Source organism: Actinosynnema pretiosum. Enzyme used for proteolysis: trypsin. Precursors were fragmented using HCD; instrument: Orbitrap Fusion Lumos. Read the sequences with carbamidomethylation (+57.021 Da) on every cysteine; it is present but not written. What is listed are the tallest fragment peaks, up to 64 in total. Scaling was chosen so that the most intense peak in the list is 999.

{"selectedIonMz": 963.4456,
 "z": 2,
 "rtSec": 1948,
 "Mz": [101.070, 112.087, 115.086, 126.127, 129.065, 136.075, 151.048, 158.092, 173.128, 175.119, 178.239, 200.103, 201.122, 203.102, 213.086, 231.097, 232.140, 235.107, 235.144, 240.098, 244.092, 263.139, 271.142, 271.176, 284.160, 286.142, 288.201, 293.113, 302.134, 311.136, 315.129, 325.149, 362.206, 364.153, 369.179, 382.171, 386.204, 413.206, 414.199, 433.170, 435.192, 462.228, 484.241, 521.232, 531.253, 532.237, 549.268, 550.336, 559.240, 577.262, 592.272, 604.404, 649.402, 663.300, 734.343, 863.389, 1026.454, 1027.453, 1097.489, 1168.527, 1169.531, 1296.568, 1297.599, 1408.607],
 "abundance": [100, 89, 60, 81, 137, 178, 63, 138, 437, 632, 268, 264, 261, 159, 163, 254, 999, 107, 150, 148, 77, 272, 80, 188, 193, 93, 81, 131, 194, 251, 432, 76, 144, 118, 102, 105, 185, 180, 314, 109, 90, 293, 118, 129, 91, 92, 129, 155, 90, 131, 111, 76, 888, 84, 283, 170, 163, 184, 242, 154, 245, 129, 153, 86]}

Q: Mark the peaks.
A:
175.119 → y1+ +R
232.140 → y2+ +G
521.232 → y5+ +SSD
592.272 → y6+ +A
663.300 → y7+ +A
734.343 → y8+ +A
863.389 → y9+ +E
1026.454 → y10+ +Y
1097.489 → y11+ +A
1168.527 → y12+ +A
1296.568 → y13+ +Q
201.122 → b2+ +SL
158.092 → y1-NH3+
284.160 → b3-H2O+
413.206 → b4-H2O+
484.241 → b5-H2O+
173.128 → a2+
271.142 → internal QAA
302.134 → internal TEA
364.153 → internal AYE
101.070 → imm(Q)
112.087 → imm(R-NH3)
136.075 → imm(Y)
1027.453 → y10+ isotope

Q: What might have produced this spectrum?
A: SLTEAQQAAYEAAASSDGR
Chance of being right: 0.99

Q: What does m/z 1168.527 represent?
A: What appears at m/z 1168.527 is y12+, namely the last 12 residues (AAYEAAASSDGR), charge 1+.